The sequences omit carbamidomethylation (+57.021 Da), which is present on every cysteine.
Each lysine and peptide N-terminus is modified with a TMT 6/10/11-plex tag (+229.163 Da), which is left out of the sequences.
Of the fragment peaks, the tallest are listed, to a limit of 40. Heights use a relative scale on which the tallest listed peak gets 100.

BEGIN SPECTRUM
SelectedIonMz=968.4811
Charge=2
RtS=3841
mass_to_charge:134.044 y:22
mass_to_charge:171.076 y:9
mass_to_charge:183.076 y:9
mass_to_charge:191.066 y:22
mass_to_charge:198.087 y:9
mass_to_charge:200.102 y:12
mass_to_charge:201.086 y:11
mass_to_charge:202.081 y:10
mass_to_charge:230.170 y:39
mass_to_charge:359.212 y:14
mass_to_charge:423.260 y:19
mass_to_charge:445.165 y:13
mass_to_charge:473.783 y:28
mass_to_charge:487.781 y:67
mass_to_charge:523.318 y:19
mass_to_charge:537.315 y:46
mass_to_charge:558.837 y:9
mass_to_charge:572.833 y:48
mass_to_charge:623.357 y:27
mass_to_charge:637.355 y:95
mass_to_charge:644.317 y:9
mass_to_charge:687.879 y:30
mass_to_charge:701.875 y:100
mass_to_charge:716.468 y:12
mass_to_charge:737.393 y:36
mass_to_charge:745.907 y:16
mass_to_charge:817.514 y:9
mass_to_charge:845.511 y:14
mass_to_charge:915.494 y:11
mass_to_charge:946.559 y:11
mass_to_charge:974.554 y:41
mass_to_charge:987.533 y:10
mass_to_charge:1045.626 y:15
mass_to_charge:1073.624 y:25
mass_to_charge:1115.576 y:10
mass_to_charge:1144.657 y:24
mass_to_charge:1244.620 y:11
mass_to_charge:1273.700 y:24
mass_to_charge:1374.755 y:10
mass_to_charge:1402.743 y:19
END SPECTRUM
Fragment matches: y1 (134.044); y2 (191.066); b1 (359.212); b2 (716.468); b3 (845.511); b4 (974.554); b5 (1073.624); b6 (1144.657); b7 (1273.700); b7^2 (637.355); b8 (1402.743); b8^2 (701.875); b9^2 (737.393); y5-H2O (445.165); a3 (817.514); a4 (946.559); a5 (1045.626); a8 (1374.755); internal AE-H2O (183.076); internal AQ (200.102); internal AE (201.086); internal SGG (202.081); tag ion (230.170)
Match: EKEEVAEEAQSGGD
Match confidence: 0.99
Could also be: -
Theoretical neutral mass: 1934.9475 Da
Explained intensity: 61%
Stretches of unproven order: Q10-G12

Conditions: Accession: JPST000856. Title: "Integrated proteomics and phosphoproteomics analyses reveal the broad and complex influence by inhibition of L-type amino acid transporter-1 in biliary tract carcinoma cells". Material from Homo sapiens was analysed. Sample conditions: strain: KKU-213; material: biliary tract cancer cells; extract: whole proteome. The proteins underwent trypsin digestion. The instrument in this experiment was Q Exactive.